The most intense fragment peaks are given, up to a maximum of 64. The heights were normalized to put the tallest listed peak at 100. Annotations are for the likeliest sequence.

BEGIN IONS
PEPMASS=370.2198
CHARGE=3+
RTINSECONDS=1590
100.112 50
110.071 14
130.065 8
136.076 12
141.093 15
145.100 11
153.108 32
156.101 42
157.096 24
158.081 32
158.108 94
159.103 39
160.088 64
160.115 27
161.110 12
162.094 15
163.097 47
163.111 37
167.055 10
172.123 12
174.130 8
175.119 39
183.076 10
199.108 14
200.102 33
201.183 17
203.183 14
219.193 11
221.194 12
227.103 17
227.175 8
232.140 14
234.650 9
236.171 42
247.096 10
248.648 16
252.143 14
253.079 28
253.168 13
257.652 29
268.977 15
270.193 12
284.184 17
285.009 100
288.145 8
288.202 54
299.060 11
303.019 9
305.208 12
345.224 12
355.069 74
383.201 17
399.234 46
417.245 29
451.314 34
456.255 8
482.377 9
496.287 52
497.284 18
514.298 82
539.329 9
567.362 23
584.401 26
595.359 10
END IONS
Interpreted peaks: 175.119 is y1 +R, 288.202 is y2 +I, 417.245 is y3 +E, 514.298 is y4 +P, 257.652 is y4 2+, 270.193 is b2 +IR, 399.234 is b3 +E, 496.287 is b4 +P, 248.648 is b4 2+, 595.359 is b5 +V, 253.168 is b2-NH3, 567.362 is a5, 383.201 is internal-REP
Peptide candidates:
  IREPVPEIR (firm)
PTMs: none | Calculated mass: 1107.6400 Da | Mass error: -2.2 ppm | From protein: Protein HGH1 homolog (C7M84_021401, A0A3R7MLQ4) | Taxon: Penaeus vannamei | Residues the ladder does not order: I1-R2

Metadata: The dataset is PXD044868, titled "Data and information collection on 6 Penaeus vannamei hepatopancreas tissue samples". Derived from Penaeus vannamei. Conditions of this sample: material: hepatopancreas; treatment: white spot syndrome virus infection; time: 12 h post infection. Digestion of the proteins employed trypsin. Which instrument? Q Exactive HF.